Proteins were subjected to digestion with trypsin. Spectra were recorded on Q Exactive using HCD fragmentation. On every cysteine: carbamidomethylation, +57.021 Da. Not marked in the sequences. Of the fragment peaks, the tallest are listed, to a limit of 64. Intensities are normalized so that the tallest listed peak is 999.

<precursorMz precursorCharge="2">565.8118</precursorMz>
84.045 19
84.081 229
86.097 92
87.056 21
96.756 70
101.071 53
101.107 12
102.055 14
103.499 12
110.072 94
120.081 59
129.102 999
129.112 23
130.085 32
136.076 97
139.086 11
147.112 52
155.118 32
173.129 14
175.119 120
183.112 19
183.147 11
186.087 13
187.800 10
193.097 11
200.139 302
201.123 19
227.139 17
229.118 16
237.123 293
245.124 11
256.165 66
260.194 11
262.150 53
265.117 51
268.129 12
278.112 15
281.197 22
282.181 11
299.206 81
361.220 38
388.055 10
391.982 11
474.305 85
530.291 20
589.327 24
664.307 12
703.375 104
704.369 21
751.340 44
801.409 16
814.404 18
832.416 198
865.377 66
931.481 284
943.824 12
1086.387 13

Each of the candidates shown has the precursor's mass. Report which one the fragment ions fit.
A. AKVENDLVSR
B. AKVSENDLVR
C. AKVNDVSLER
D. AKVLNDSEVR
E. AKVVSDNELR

Best fit: A
Totals of matched b and y ions: 11 for A, 6 for B, 6 for C, 6 for D and 6 for E.

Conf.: high
Assignments: 175.119 y1 | 262.150 y2 | 361.220 y3 | 474.305 y4 | 589.327 y5 | 703.375 y6 | 832.416 y7 | 931.481 y8 | 530.291 y9 2+ | 200.139 b2 | 299.206 b3 | 245.124 y2-NH3 | 814.404 y7-H2O | 183.112 b2-NH3 | 281.197 b3-H2O | 282.181 b3-NH3 | 84.045 imm E-H2O | 84.081 imm K-NH3 | 86.097 imm L/I | 87.056 imm N | 101.107 imm K | 102.055 imm E | 129.112 imm R